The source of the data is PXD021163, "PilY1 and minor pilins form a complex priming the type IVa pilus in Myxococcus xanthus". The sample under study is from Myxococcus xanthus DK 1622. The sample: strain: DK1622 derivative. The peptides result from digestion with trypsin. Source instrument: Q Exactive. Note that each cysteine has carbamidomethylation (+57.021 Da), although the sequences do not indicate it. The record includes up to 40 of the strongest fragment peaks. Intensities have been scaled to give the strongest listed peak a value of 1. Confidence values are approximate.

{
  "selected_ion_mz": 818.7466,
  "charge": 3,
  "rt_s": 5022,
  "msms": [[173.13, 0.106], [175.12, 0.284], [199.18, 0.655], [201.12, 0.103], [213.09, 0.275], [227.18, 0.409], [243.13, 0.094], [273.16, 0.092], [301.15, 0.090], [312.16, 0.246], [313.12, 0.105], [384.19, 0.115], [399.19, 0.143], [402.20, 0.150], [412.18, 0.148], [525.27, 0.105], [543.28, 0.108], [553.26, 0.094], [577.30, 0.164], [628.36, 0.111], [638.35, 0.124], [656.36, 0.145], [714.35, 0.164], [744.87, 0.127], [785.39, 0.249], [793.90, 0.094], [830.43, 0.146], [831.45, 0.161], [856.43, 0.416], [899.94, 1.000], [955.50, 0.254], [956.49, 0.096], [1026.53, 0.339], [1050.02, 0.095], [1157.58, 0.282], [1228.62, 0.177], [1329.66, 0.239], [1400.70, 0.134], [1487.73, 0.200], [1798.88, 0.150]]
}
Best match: LLEGSGVPDVSATAMAVAAHSVTDR
Estimated confidence: high
Mods: none; Calculated mass: 2453.2220 Da; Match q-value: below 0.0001; From protein: Tetratricopeptide repeat protein (MXAN_0021, Q1DGB9); Stretches of unproven order: G4-V7, P8-D9, S21-D24
Assignments: 173.13 internal VT-CO | 175.12 y(1) | 199.18 a(2) | 201.12 internal VT | 213.09 internal PD | 227.18 b(2) | 243.13 internal LE | 301.15 internal GSGV | 312.16 internal VPD | 399.19 internal PDVS | 577.30 y(5) | 628.36 a(7) | 638.35 b(7)-H2O | 656.36 b(7) | 714.35 y(6) | 785.39 y(7) | 793.90 y(16)++ | 856.43 y(8) | 899.94 y(18)++ | 955.50 y(9) | 1026.53 y(10) | 1050.02 y(22)++ | 1157.58 y(11) | 1228.62 y(12) | 1329.66 y(13) | 1400.70 y(14) | 1487.73 y(15) | 1798.88 y(18)